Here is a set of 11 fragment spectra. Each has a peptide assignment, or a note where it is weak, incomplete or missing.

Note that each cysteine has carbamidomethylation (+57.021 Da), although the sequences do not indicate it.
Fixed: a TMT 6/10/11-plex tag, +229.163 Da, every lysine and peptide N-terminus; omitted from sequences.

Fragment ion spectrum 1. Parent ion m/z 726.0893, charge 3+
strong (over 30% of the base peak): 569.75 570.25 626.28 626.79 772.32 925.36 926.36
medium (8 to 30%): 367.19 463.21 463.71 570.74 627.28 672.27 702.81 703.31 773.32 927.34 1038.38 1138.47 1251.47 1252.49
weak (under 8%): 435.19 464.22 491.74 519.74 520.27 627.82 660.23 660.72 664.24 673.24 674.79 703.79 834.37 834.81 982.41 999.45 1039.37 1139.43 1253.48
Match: VLDSGAPIRIPVGPETLGR, fairly high
Monoisotopic mass: 2175.2578 Da | Share of listed intensity explained: 67% | Source protein: ATP synthase F(1) complex catalytic subunit beta, mitochondrial (ATP5F1B, P00829)
Fragment assignments:
  925.36 y_9
  626.28 b_10++
  569.75 b_9++
  926.36 y_9 isotope
  772.32 b_6
  463.21 y_9++
  1251.47 b_10
  1252.49 b_10 isotope
  702.81 y_13++
  773.32 b_6 isotope
  1138.47 b_9
  672.27 y_6
  1038.38 y_10
  1139.43 b_9 isotope
  1039.37 y_10 isotope
  674.79 b_11++
  519.74 y_10++
  982.41 b_8
  673.24 y_6 isotope

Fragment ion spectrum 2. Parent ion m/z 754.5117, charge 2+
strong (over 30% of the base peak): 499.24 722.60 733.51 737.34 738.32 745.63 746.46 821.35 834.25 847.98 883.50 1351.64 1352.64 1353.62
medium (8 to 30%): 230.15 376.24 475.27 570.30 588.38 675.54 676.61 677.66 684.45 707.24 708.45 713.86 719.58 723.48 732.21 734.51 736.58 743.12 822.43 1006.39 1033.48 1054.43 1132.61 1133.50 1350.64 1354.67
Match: SKFVLVK, fairly high
Monoisotopic mass: 1507.0106 Da | Share of listed intensity explained: 22%
Fragment assignments:
  745.63 precursor-H2O++
  821.35 b_3
  834.25 y_5
  376.24 y_1
  570.30 y_3-H2O
  1033.48 b_5
  588.38 y_3
  1132.61 b_6
  475.27 y_2
  822.43 b_3 isotope

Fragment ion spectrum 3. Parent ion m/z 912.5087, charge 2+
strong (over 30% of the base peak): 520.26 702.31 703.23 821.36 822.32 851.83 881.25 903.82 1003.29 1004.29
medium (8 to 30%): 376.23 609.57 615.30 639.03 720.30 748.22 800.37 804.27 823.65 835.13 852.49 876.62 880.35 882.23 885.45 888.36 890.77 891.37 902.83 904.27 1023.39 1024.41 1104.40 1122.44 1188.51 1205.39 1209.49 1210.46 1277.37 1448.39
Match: NGTLSVSDTTVGSK, high
Monoisotopic mass: 1823.0042 Da | Share of listed intensity explained: 53%
Fragment assignments:
  821.36 y_6
  1003.29 b_8
  520.26 y_3
  1004.29 b_8 isotope
  822.32 y_6 isotope
  903.82 precursor-H2O++
  702.31 b_5
  720.30 y_5
  615.30 b_4
  1209.49 y_10
  376.23 y_1
  1023.39 y_8
  888.36 b_7
  1104.40 b_9
  1188.51 b_10-NH3
  1205.39 b_10
  1122.44 y_9
  804.27 y_6-NH3

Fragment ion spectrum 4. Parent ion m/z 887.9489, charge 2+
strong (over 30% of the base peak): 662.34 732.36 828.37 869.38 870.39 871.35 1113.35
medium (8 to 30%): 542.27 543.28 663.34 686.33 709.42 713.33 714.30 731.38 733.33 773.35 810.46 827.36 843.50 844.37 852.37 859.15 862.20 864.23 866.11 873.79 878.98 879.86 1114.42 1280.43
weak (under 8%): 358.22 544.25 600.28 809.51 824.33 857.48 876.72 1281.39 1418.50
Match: QHGCTANDANTK, fairly high
Monoisotopic mass: 1773.8834 Da | Share of listed intensity explained: 17%
Fragment assignments:
  662.34 y_4
  1113.35 b_8
  1114.42 b_8 isotope
  878.98 precursor-H2O++
  663.34 y_4 isotope
  1280.43 y_10 or b_10-H2O
  709.42 y_11++

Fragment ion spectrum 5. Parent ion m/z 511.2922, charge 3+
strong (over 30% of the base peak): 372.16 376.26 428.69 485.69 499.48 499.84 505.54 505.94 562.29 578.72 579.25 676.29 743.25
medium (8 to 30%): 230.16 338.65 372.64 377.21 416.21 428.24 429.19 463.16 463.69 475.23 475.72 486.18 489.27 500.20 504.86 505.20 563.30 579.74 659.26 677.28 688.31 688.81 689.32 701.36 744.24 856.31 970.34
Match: EQQQLNWK, high
Monoisotopic mass: 1530.8560 Da | Share of listed intensity explained: 60% | Source protein: Integrin beta-7 (ITGB7, P26010)
Fragment assignments:
  376.26 y_1
  428.69 b_5++
  505.54 precursor-H2O+++
  578.72 b_7++
  676.29 y_3
  562.29 y_2
  743.25 b_4
  485.69 b_6++
  372.16 b_4++
  338.65 y_3++
  856.31 b_5
  677.28 y_3 isotope
  377.21 y_1 isotope
  563.30 y_2 isotope
  659.26 y_3-NH3
  744.24 b_4 isotope
  970.34 b_6

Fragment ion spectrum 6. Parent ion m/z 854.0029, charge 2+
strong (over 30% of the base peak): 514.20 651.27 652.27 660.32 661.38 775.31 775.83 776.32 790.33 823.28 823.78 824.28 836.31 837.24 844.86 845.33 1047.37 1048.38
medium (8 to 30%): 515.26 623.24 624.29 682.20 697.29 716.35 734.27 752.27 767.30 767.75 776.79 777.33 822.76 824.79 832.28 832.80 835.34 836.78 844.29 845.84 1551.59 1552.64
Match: KESEDQKR, fairly high
Monoisotopic mass: 1705.9931 Da | Share of listed intensity explained: 27% | Source protein: MICOS complex subunit MIC19 (CHCHD3, Q9NX63)
Fragment assignments:
  1047.37 b_5
  660.32 y_3
  1048.38 b_5 isotope
  514.20 y_2-H2O
  661.38 y_3 isotope
  844.86 precursor-H2O++
  775.31 y_4
  716.35 b_2

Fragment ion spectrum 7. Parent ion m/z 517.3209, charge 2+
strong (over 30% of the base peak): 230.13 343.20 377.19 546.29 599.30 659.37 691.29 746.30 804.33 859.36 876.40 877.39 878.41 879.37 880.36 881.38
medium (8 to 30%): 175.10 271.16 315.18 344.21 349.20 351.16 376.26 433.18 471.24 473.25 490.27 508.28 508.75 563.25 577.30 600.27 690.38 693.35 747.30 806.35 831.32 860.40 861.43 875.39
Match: LGAQFLR, fairly high
Monoisotopic mass: 1032.6283 Da | Share of listed intensity explained: 37% | Source protein: MANSC domain containing 4 (MANSC4, G3MZR6)
Fragment assignments:
  859.36 b_6
  746.30 b_5
  599.30 b_4
  691.29 y_6
  343.20 b_1
  175.10 y_1
  860.40 b_6 isotope
  471.24 b_3
  747.30 b_5 isotope
  563.25 y_4
  508.28 precursor-H2O++
  315.18 a_1
  271.16 y_2-NH3
  600.27 b_4 isotope

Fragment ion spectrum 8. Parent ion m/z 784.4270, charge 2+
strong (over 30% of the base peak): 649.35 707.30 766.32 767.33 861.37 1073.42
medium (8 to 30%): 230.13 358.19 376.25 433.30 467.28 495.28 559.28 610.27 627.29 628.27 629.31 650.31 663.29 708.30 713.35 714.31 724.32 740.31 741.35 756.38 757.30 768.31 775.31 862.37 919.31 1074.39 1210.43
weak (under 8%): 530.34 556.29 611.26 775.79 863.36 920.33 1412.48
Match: QHPDPDSSVK, high
Monoisotopic mass: 1566.8408 Da | Share of listed intensity explained: 53%
Fragment assignments:
  861.37 y_6
  707.30 b_4
  1073.42 y_8
  649.35 y_4
  495.28 b_2
  862.37 y_6 isotope
  376.25 y_1
  919.31 b_6
  708.30 b_4 isotope
  358.19 b_1
  1074.39 y_8 isotope
  1210.43 y_9
  650.31 y_4 isotope
  467.28 a_2
  775.31 precursor-H2O++
  920.33 b_6 isotope

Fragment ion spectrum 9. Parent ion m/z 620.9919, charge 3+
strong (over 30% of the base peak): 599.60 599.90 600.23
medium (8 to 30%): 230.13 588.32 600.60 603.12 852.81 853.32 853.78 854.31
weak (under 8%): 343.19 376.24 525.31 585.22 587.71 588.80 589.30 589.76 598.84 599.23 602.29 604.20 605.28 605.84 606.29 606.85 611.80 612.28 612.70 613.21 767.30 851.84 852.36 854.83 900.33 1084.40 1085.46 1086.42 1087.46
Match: LFNYM(+15.99)YSTAPRPR, fairly high
Monoisotopic mass: 1859.9555 Da | Share of listed intensity explained: 2%
Fragment assignments:
  343.19 b_1
  525.31 y_4

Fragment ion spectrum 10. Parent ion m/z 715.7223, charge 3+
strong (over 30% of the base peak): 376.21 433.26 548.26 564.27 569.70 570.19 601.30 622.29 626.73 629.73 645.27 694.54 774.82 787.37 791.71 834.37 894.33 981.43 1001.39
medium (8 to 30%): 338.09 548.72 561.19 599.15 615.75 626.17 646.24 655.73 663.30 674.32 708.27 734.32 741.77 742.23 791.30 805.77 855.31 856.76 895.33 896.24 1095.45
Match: ESSLLNQHICAVMGK, high
Monoisotopic mass: 2144.1488 Da | Share of listed intensity explained: 36% | Source protein: Alpha-fetoprotein (AFP, Q3SZ57)
Fragment assignments:
  894.33 y_6
  569.70 b_8++
  564.27 y_3
  645.27 y_4-H2O
  626.73 b_9++
  433.26 y_2
  376.21 y_1
  1001.39 b_7
  791.71 b_12++
  895.33 y_6 isotope
  663.30 y_4
  856.76 b_13++
  734.32 y_5
  741.77 b_11++
  855.31 b_6-H2O

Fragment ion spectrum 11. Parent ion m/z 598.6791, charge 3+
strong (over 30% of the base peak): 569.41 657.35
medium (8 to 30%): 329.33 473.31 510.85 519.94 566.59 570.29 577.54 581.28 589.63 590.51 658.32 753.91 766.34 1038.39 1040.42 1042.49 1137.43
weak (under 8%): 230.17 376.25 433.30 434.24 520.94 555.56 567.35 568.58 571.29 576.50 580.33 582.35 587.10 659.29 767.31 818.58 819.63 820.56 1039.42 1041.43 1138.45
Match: IM(+15.99)NTFSVVPSPK, low
Fragment assignments:
  569.41 b_8++
  657.35 y_4
  329.33 y_4++
  658.32 y_4 isotope
  510.85 b_7-H2O++
  519.94 b_7++
  1137.43 b_8
  1038.39 b_7
  473.31 y_2
  1039.42 b_7 isotope
  1138.45 b_8 isotope
  376.25 y_1

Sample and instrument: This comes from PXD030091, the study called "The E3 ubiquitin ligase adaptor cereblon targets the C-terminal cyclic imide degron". Organisms in this study: Homo sapiens and Bos taurus. The study maps C-terminal cyclic imide post-translational modifications in proteins and tests whether the E3 ligase adaptor cereblon recognises them as degrons. Proteomes of tissues (red blood cells, bovine lens) and human cell lines were profiled by TMT-labelled quantitative proteomics to see how cereblon regulates these modifications globally. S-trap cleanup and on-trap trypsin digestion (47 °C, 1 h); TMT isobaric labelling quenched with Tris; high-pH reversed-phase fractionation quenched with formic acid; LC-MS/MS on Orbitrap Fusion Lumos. The sample was digested using trypsin. Acquired on Orbitrap Fusion Lumos with CID. Fragments were measured at unit resolution, so match them within 0.5 m/z.